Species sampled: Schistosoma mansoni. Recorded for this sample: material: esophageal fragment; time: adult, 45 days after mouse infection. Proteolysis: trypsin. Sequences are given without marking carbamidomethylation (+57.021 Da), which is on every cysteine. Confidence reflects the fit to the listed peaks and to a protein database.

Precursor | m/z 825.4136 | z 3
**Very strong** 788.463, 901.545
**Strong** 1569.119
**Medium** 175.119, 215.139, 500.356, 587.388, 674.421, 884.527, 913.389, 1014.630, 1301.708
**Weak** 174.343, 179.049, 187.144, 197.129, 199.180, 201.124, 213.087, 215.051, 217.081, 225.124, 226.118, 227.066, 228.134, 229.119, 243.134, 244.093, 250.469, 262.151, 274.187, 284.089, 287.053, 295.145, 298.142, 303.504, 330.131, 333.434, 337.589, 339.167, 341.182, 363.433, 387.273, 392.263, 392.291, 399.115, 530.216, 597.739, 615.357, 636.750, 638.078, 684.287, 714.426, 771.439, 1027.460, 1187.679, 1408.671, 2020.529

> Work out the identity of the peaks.
y1 at 175.119, int. SL at 201.124, a2 at 215.139, int. DT at 217.081, b2-H2O at 225.124, int. LN at 228.134, int. DL at 229.119, b2 at 243.134, int. NE at 244.093, y2 at 274.187, b3-H2O at 339.167, y3 at 387.273, y4 at 500.356, y5 at 587.388, y6 at 674.421, b6-H2O at 684.287, y7-NH3 at 771.439, y7 at 788.463, y8-NH3 at 884.527, y8 at 901.545, b8-H2O at 913.389, y9 at 1014.630, b9-NH3 at 1027.460, y12 at 1301.708

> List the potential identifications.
{"ELNEDTQTLEDGDLLNSSLIVR": "confident, 99%"}

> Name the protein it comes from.
NSFL1 cofactor p47 (G4VAK6), residues 371 to 392.

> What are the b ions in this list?
b2.